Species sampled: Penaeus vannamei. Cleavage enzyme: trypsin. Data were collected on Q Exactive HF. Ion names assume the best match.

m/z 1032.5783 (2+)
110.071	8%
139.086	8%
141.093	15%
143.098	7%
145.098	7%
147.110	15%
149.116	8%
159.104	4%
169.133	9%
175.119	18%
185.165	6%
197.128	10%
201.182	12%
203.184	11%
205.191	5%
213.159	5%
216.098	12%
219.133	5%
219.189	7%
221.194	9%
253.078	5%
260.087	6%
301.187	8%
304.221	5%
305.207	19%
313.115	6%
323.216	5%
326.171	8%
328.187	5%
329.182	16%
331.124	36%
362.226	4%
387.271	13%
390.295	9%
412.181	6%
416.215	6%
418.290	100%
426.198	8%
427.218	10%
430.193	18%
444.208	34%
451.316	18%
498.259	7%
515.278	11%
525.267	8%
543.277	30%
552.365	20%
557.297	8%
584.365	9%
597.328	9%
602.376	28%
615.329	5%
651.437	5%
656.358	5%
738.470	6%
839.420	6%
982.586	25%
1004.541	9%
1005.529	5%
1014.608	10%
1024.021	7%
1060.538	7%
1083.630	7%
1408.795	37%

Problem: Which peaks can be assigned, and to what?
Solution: 451.316 y1+, 552.365 y2+, 651.437 y3+, 738.470 y4+, 982.586 y6+, 1083.630 y7+, 1408.795 y10+, 213.159 b2+, 328.187 b3+, 543.277 b6+, 656.358 b7+, 525.267 b6-H2O+, 185.165 a2+, 515.278 a6+, 216.098 internal-SGA, 260.087 internal-DSG, 326.171 internal-PVE, 329.182 internal-SGAI, 331.124 internal-DSGA, 427.218 internal-PVET

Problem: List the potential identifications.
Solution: IVDSGAIPVETPFSVTK[iTRAQ8plex]
Confidence: 99%